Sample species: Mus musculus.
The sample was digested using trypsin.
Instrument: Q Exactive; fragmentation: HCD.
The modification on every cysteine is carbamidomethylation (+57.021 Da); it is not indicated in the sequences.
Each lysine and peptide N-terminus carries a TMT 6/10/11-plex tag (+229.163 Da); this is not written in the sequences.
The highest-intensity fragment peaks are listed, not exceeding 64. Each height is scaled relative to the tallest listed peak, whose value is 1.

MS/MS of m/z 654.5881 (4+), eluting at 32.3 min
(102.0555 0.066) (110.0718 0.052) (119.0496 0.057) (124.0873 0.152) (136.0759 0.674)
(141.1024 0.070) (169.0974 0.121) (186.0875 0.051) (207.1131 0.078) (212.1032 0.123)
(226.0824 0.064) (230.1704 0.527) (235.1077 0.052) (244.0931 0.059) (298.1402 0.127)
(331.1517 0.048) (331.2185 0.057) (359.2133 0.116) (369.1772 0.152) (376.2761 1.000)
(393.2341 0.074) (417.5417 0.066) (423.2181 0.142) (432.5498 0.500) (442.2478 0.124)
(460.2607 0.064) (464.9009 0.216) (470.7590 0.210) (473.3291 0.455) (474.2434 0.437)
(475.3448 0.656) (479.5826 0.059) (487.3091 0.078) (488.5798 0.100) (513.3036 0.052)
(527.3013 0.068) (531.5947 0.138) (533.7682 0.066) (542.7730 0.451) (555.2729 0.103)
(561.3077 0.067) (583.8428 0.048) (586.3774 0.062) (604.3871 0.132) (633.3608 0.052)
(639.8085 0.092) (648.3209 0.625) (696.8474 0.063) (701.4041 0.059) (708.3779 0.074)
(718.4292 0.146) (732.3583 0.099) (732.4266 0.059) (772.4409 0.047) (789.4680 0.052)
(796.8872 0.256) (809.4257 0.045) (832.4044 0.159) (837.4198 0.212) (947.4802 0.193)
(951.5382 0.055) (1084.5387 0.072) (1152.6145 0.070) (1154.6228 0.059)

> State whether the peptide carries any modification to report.
Negative.

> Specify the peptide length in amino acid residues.
Its length is 19 residues.

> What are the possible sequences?
GPYREDHPNPAEAYANEVK
Probability correct: 99%
Other possibilities: none

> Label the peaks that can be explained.
376.2761 y1 +K | 475.3448 y2 +V | 604.3871 y3 +E | 718.4292 y4 +N | 789.4680 y5 +A | 1152.6145 y8 +EAY | 947.4802 b6 | 474.2434 b6++ | 1084.5387 b7 +H | 542.7730 b7++ | 648.3209 b9++ +PN | 432.5498 b9+++ | 696.8474 b10++ +P | 464.9009 b10+++ | 488.5798 b11+++ +A | 796.8872 b12++ +E | 531.5947 b12+++ | 832.4044 b13++ +A | 555.2729 b13+++ | 586.3774 y3-H2O | 701.4041 y4-NH3 | 772.4409 y5-NH3 | 533.7682 b7-H2O++ | 639.8085 b9-NH3++ | 141.1024 PA-CO internal | 169.0974 PA internal | 186.0875 AN internal | 207.1131 AY-CO internal | 212.1032 PN internal | 226.0824 NE-H2O internal | 235.1077 AY internal | 244.0931 NE internal | 298.1402 PAE internal | 369.1772 PAEA internal | 102.0555 imm E | 110.0718 imm H | 136.0759 imm Y | 230.1704 intact tag

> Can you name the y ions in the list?
y1, y2, y3, y4, y5 and y8.

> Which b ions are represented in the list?
b6, b7, b9, b10, b11, b12 and b13.

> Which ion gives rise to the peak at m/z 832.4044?
Ion b13++ is the peak at m/z 832.4044: the first 13 residues (GPYREDHPNPAEA), charge 2+.